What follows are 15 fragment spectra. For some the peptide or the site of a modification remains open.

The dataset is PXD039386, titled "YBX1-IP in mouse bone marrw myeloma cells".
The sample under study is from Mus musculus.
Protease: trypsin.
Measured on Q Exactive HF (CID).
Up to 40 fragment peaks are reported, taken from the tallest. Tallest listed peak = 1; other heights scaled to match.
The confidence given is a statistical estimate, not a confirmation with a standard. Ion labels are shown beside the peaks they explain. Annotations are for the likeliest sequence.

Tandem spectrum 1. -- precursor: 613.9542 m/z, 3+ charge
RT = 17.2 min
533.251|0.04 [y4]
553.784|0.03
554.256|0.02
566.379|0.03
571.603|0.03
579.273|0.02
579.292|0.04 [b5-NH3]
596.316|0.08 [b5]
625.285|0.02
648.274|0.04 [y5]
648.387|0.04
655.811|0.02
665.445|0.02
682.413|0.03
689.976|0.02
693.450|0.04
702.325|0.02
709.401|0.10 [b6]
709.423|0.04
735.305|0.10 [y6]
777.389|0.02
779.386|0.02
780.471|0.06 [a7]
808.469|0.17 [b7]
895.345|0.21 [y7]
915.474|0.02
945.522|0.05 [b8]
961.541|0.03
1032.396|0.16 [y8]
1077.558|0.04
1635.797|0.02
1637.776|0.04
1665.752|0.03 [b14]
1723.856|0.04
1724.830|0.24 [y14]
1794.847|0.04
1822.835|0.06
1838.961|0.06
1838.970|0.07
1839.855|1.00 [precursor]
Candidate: DQRPVLVHC[Carbamidomethyl]SDGWDR
Match confidence: 99%
Other candidates: none found
Elemental formula: C77H118N26O25S; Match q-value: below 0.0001; Species: Mus musculus; Observed mass: 1838.841 Da

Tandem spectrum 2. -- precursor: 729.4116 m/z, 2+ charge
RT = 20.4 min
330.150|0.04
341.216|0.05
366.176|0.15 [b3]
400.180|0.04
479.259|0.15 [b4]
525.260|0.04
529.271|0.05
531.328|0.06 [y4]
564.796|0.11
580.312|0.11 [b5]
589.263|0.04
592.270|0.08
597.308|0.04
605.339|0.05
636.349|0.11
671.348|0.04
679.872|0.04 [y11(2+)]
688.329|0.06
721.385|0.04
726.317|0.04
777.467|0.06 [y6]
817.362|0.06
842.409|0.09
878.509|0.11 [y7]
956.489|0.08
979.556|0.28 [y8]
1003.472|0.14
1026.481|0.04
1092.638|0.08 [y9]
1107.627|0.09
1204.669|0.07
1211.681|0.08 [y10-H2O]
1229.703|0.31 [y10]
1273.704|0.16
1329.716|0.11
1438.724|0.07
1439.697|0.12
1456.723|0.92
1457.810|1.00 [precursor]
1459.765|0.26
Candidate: VEHLTTFVLDRK
Match confidence: 99%
Other candidates: none found
Elemental formula: C66H108N18O19; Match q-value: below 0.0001; Species: Mus musculus; Observed mass: 1456.809 Da

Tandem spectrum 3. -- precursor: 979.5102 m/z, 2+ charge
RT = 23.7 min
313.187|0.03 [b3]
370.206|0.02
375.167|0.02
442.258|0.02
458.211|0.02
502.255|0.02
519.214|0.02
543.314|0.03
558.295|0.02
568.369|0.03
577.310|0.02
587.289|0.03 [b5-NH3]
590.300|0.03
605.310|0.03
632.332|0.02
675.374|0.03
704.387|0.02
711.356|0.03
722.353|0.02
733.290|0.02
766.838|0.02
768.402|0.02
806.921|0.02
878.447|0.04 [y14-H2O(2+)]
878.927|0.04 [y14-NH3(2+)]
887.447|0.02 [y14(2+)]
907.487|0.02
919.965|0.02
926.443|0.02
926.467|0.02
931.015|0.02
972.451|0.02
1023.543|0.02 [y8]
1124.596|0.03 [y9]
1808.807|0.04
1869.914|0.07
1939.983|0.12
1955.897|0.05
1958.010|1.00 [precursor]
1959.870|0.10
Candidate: LAQQYVMTSLQQEYKK
Match confidence: 90%
Other candidates: none found
Elemental formula: C87H140N22O27S; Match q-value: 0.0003; Species: Mus musculus; Observed mass: 1957.006 Da

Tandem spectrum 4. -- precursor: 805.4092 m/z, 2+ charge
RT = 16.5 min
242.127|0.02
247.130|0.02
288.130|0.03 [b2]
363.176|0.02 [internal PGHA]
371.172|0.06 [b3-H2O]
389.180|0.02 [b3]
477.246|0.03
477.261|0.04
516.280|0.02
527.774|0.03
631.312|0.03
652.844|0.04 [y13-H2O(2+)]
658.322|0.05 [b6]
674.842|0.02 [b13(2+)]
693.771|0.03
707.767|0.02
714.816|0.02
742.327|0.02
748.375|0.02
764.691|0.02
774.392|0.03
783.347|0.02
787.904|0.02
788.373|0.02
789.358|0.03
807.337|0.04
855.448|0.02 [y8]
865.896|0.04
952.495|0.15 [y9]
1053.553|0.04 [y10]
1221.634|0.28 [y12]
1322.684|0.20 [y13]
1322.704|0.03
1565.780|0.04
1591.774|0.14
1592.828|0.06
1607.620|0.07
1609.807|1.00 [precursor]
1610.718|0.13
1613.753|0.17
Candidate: WTTPATPGHAQSLSR
Match confidence: 90%
Other candidates: none found
Elemental formula: C70H108N22O22; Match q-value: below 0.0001; Species: Mus musculus; Observed mass: 1608.804 Da

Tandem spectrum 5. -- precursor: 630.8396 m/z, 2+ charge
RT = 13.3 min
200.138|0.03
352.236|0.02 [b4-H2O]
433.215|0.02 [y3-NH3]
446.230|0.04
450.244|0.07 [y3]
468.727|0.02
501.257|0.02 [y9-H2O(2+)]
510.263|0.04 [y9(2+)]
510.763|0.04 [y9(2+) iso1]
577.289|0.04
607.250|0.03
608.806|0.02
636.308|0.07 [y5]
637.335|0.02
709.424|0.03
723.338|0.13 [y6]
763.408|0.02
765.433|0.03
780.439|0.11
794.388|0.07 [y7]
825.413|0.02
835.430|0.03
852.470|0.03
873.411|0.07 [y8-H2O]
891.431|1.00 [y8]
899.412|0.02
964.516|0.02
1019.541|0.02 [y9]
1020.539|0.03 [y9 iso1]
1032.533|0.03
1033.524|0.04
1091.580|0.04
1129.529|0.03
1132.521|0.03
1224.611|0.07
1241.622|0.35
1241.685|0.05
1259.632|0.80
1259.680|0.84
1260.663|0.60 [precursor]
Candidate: GIAKPASADFQR
Match confidence: 99%
Other candidates: none found
Elemental formula: C55H89N17O17; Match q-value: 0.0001; Species: Mus musculus; Observed mass: 1259.665 Da

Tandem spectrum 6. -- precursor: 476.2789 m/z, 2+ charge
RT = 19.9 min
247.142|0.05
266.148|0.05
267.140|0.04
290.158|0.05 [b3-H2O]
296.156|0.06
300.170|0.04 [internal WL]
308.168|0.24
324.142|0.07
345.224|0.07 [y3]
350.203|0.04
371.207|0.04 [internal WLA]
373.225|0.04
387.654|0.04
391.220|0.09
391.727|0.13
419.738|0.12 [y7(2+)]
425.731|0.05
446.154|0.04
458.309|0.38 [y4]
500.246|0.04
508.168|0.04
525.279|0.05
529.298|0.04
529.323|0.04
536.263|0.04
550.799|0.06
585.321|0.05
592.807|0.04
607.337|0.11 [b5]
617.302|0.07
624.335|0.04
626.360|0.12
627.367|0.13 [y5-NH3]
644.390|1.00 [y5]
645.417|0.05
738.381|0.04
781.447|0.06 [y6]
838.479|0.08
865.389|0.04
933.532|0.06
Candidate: LGHWLAVR
Match confidence: 99%
Other candidates: none found
Elemental formula: C45H70N14O9; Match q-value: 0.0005; Species: Mus musculus; Observed mass: 950.543 Da

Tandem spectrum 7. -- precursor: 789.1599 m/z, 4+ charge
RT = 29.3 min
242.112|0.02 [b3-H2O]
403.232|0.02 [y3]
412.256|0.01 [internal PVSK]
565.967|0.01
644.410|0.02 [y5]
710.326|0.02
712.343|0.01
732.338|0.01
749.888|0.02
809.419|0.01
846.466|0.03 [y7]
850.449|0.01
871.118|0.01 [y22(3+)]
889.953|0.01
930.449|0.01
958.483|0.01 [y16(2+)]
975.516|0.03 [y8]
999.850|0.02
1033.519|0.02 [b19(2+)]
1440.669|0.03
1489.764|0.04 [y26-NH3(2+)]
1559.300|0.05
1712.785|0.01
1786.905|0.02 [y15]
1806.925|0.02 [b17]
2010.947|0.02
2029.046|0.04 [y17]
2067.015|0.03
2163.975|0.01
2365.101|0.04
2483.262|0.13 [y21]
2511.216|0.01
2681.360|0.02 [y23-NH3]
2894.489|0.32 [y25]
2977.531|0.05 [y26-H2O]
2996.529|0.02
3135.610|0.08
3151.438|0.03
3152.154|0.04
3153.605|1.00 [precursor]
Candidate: GTTPVSKPLEDIEARPDMQLESDLKLDR
Match confidence: 90%
Other candidates: none found
Elemental formula: C134H225N37O48S; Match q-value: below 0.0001; Species: Mus musculus; Observed mass: 3152.610 Da

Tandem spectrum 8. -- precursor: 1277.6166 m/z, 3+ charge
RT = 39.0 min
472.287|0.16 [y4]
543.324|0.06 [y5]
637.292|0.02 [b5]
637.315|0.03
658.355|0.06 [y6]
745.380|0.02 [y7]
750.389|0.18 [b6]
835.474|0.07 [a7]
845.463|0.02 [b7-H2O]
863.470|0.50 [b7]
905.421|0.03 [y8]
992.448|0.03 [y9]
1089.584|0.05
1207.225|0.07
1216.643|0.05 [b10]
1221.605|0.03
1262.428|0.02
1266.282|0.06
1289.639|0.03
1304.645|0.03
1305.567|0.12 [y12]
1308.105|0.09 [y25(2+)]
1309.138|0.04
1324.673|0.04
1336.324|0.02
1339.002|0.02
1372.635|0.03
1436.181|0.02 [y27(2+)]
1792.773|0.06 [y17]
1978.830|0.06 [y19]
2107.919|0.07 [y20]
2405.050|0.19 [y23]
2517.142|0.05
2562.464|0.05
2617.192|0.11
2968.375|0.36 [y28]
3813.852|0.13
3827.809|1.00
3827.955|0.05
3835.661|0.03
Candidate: VLTC[Carbamidomethyl]YLLPQQPLPSLEDAGQQSSPSESC[Carbamidomethyl]SDAPLSR
Match confidence: 90%
Other candidates: none found
Elemental formula: C162H260N44O59S2; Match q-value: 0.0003; Species: Mus musculus; Observed mass: 3829.828 Da

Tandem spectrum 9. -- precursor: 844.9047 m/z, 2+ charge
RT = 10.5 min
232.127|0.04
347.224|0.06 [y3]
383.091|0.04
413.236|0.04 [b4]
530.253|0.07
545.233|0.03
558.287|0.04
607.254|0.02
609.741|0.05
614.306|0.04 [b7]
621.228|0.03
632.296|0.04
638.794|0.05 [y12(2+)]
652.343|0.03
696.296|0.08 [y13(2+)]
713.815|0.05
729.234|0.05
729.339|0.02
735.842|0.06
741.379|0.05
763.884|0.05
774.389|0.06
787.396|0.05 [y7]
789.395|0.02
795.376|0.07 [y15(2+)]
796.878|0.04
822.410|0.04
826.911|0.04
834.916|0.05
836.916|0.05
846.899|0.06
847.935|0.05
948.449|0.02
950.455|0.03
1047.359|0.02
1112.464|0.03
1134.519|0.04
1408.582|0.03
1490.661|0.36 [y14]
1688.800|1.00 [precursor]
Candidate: VVVDGSGQC[Carbamidomethyl]HSTDTVK
Match confidence: 90%
Other candidates: none found
Elemental formula: C68H113N21O27S; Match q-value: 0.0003; Species: Mus musculus; Observed mass: 1687.795 Da

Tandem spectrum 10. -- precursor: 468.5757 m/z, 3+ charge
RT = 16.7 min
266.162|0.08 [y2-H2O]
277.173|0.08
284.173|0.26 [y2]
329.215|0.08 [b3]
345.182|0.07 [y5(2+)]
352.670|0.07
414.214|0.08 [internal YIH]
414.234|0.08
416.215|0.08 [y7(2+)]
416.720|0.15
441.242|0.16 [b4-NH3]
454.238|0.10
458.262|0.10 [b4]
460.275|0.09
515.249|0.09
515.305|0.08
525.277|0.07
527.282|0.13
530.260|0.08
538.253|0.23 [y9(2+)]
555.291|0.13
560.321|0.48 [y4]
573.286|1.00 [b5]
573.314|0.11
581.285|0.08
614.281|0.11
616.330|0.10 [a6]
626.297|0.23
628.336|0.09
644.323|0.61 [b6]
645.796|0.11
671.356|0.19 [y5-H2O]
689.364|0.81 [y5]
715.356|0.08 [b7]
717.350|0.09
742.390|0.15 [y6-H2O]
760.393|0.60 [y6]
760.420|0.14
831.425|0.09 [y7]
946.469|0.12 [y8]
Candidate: KSLEDAAEYIHK
Match confidence: 99%
Other candidates: none found
Elemental formula: C62H98N16O21; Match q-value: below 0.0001; Species: Mus musculus; Observed mass: 1402.705 Da

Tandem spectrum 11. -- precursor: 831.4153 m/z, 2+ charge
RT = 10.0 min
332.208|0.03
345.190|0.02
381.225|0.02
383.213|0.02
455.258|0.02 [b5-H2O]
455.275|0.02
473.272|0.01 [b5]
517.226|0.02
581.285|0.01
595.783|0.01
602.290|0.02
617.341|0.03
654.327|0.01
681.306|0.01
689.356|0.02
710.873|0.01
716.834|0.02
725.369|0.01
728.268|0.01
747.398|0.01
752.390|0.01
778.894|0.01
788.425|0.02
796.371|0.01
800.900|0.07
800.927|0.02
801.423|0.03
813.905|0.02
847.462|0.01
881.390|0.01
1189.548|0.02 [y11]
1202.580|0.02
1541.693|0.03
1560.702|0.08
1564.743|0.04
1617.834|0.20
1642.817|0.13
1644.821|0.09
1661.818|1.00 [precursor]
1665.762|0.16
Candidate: KLGSSPTSSC[Carbamidomethyl]NPTPTK
Match confidence: 60%
Other candidates: none found
Observed mass: 1660.816 Da

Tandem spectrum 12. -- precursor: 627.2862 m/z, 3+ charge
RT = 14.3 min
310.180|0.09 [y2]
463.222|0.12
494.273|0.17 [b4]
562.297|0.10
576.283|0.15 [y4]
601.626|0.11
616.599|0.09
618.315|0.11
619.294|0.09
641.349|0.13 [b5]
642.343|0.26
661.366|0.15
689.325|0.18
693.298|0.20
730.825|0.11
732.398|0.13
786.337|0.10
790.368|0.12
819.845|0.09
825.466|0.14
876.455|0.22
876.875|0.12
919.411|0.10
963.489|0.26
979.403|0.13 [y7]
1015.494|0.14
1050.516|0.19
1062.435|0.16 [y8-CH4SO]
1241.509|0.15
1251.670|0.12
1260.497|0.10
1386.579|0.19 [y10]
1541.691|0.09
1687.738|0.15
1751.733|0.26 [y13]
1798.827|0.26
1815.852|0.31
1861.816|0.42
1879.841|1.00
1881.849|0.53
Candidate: KDLHFLM[Oxidation]EC[Carbamidomethyl]NHEYK
Match confidence: 90%
Other candidates: none found
Elemental formula: C82H122N22O25S2; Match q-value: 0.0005; Species: Mus musculus; Observed mass: 1878.837 Da

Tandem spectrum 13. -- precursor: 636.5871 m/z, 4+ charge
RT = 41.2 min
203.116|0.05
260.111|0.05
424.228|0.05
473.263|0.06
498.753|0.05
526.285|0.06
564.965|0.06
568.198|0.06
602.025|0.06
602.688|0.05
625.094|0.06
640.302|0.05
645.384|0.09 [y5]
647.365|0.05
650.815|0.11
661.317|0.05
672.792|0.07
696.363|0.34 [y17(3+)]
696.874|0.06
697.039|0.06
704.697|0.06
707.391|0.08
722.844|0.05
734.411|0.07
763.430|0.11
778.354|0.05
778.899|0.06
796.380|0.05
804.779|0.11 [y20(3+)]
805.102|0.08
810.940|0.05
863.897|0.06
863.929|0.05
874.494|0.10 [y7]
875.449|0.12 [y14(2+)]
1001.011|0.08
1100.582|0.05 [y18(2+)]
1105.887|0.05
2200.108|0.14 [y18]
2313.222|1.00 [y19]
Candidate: MVLLSHIEAYVEHFTQEQLKK
Match confidence: 90%
Other candidates: none found
Elemental formula: C116H183N29O33S; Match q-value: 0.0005; Species: Mus musculus; Observed mass: 2542.319 Da

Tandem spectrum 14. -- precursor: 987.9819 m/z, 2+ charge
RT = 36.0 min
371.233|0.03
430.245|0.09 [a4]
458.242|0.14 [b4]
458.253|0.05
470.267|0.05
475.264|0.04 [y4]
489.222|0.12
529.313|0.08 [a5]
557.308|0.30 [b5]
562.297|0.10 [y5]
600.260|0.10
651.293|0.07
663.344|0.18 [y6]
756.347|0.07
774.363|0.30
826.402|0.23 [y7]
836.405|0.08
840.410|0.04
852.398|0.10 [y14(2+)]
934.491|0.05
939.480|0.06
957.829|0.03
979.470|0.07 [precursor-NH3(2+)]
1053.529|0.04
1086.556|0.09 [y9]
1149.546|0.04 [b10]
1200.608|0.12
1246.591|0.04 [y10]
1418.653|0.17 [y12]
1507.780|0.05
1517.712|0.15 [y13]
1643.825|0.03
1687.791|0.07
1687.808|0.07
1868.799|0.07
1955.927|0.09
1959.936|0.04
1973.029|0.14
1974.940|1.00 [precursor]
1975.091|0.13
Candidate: TGLWVGDC[Carbamidomethyl]FIYTSSVNR
Match confidence: 99%
Other candidates: none found
Elemental formula: C88H131N23O27S; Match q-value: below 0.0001; Species: Mus musculus; Observed mass: 1973.949 Da

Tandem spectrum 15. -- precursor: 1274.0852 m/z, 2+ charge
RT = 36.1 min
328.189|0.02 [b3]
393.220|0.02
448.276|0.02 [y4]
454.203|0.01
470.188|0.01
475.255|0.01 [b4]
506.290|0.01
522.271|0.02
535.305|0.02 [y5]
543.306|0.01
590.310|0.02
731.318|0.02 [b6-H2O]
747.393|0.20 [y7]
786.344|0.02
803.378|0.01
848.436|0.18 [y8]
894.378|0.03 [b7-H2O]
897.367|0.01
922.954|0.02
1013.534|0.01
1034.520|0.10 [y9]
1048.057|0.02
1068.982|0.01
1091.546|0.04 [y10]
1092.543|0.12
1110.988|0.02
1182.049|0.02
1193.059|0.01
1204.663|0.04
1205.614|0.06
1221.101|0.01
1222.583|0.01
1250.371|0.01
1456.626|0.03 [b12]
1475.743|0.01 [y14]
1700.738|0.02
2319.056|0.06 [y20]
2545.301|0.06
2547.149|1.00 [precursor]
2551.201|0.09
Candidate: EVVFNC[Carbamidomethyl]YC[Carbamidomethyl]GDVIGWTPDSSTIK
Match confidence: 90%
Other candidates: none found
Elemental formula: C112H167N27O37S2; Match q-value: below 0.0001; Species: Mus musculus; Observed mass: 2546.156 Da